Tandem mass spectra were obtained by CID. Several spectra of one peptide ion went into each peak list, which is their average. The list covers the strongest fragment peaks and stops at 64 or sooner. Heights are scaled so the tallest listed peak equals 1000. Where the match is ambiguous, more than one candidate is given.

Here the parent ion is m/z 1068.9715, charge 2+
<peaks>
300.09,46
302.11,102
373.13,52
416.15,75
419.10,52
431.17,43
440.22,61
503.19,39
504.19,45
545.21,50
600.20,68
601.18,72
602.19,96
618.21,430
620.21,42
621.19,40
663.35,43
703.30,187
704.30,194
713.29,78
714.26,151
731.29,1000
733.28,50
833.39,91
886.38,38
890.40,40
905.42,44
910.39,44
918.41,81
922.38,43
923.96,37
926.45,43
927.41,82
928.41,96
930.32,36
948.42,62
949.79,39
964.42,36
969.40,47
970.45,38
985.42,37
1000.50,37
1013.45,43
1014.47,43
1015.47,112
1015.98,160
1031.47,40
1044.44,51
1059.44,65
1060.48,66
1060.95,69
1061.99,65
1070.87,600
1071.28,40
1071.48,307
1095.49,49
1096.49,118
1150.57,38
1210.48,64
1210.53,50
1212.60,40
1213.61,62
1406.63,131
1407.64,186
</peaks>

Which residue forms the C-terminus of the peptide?
Lysine, symbol K.

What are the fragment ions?
y7 833.39; y8 948.42; y9 1095.49; y10 1210.53; y12 1406.63; y16(2+) 918.41; b2 302.11; b3 416.15; b4 503.19; b5 618.21; b6 731.29; b8 927.41; b5-H2O 600.20; b5-NH3 601.18; b6-H2O 713.29; b6-NH3 714.26; b8-NH3 910.39; a6 703.30; b8 iso1 928.41; y12 iso1 1407.64

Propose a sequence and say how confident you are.
DWNSDIPVDFDNDQTLDK (0.99)

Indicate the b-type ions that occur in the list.
b2, b3, b4, b5, b6 and b8.

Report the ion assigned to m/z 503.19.
The ion b4 accounts for m/z 503.19: the first 4 residues (DWNS), charge 1+.